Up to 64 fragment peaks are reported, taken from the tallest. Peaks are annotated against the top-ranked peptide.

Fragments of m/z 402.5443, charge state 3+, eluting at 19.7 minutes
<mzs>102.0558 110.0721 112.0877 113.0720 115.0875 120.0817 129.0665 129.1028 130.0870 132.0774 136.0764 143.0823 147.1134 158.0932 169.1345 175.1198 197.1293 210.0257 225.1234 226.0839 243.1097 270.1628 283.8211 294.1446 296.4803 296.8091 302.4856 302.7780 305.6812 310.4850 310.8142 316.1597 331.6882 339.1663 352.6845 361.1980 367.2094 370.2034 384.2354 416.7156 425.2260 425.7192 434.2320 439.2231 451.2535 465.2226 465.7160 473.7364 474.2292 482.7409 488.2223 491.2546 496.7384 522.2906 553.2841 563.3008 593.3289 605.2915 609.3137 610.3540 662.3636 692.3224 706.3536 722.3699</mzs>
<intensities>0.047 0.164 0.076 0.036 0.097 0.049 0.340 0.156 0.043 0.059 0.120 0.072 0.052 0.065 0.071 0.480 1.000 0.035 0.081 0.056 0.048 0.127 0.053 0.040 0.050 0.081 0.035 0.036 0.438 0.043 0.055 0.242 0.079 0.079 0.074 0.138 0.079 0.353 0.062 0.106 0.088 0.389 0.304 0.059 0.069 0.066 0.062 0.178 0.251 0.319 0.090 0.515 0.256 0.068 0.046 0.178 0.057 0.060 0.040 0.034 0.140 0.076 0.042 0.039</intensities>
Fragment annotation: 175.1198 is y1 +R | 270.1628 is y4 2+ +AHR | 610.3540 is y5 +A | 305.6812 is y5 2+ | 370.2034 is y6 2+ +E | 434.2320 is y7 2+ +Q | 491.2546 is y8 2+ +N | 225.1234 is b2 +(-17.03)-QI | 339.1663 is b3 +N | 158.0932 is y1-NH3 | 451.2535 is y3-NH3 | 522.2906 is y4-NH3 | 593.3289 is y5-NH3 | 722.3699 is y6-NH3 | 361.1980 is y6-H2O 2+ | 425.2260 is y7-H2O 2+ | 425.7192 is y7-NH3 2+ | 482.7409 is y8-NH3 2+ | 197.1293 is a2 | 115.0875 is int. AA-CO | 143.0823 is int. AA | 243.1097 is int. NQ | 102.0558 is immonium E | 110.0721 is immonium H | 112.0877 is immonium R-NH3
First choice: (-17.03)-QINQEAAHRR
Estimated confidence: near certain
Mods: cyclisation to pyroglutamate on the N-terminus | Theoretical neutral mass: 1204.6061 Da | Precursor error: +4.1 ppm | Measured neutral mass: 1204.611 Da | Order not shown by the fragments: Q1-I2, A7-R9

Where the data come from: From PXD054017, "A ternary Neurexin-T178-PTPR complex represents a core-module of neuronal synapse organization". The study's record names Mus musculus and Rattus norvegicus. Protein digestion was performed with trypsin. Fragmented by HCD.